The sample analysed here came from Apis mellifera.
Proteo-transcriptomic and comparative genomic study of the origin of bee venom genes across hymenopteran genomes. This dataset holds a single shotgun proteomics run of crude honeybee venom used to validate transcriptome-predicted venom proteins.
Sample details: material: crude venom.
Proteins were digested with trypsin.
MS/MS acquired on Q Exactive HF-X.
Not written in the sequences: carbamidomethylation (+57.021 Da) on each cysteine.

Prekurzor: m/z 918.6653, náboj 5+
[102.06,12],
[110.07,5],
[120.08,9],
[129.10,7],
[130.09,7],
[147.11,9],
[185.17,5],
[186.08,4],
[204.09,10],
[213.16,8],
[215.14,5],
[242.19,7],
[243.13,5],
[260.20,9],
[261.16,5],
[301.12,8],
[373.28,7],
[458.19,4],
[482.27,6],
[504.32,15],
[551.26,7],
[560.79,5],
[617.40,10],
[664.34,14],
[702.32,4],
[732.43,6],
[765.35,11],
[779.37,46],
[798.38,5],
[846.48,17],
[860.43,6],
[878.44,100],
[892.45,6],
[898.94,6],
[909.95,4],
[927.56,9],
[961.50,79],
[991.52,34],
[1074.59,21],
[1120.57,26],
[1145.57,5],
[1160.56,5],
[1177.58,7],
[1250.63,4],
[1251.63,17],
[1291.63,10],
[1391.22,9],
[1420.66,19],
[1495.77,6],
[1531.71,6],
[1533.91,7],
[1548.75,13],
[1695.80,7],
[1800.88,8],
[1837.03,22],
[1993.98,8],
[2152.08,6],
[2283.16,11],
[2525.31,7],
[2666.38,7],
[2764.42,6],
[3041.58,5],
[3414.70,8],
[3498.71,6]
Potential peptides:
- LGEHNIDVLEGNEQFINAAK(+114.03)IITHPNFNGNTLDNDIMLIK (85%)
PTMs: glutarylation on K20; Mass error: -0.1 ppm; Bonds covered: 26 of 39; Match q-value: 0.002; Protein's organism: Sus scrofa; Precursor neutral mass: 4588.290 Da
Peak assignments: 878.44 (b8), 961.50 (y8), 779.37 (b7), 991.52 (b9), 1120.57 (b10), 1074.59 (y9), 1420.66 (b13), 846.48 (y7), 504.32 (y4), 664.34 (b6), 102.06 (imm E), 2283.16 (y20), 617.40 (y5), 1291.63 (b12), 120.08 (imm F), 260.20 (y2), 147.11 (y1), 1391.22 (y24^2), 213.16 (int VL), 1800.88 (y16-H2O), 1993.98 (b18), 301.12 (int EGN), 3414.70 (b30), 373.28 (y3), 1695.80 (b15), 242.19 (y2-H2O), 130.09 (y1-NH3), 1177.58 (b11), 2525.31 (y21), 129.10 (y1-H2O), 551.26 (b5), 3498.71 (b31-NH3), 860.43 (b8-H2O), 2764.42 (y24-NH3), 732.43 (y6), 1531.71 (b14-NH3), 2152.08 (y19-H2O), 243.13 (int LE), 185.17 (int VL-CO), 560.79 (b10^2), 3041.58 (y26), 215.14 (int IT), 110.07 (imm H), 1160.56 (b11-NH3), 458.19 (int LDND), 909.95 (y16^2)